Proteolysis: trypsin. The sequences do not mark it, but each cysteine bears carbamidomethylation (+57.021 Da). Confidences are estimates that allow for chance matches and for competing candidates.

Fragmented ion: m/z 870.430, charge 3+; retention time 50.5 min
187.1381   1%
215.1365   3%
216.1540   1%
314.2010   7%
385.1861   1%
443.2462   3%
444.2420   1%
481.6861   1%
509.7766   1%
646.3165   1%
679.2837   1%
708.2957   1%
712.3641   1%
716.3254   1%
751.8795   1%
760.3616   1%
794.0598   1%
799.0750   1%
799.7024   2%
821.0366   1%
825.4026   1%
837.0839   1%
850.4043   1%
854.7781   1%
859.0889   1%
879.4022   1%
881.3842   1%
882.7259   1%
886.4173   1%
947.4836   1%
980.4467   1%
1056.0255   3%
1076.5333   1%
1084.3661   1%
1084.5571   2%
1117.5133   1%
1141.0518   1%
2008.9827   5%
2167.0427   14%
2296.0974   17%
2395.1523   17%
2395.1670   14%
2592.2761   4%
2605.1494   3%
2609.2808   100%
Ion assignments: 215.1365 -> b2, 443.2462 -> b4, 751.8795 -> y14 2+, 879.4022 -> b8, 947.4836 -> y17 2+, 2008.9827 -> y18, 2167.0427 -> y20, 2296.0974 -> y21, 2395.1670 -> y22, 2609.2808 -> prec
Proposed peptides:
1) TLVEGTDYDLNVSANKDVINATEK (0.90)
Modified residues: none
Chemical formula: C111H181N29O43
Share of listed intensity explained: 69%
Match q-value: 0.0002
Precursor neutral mass: 2608.268 Da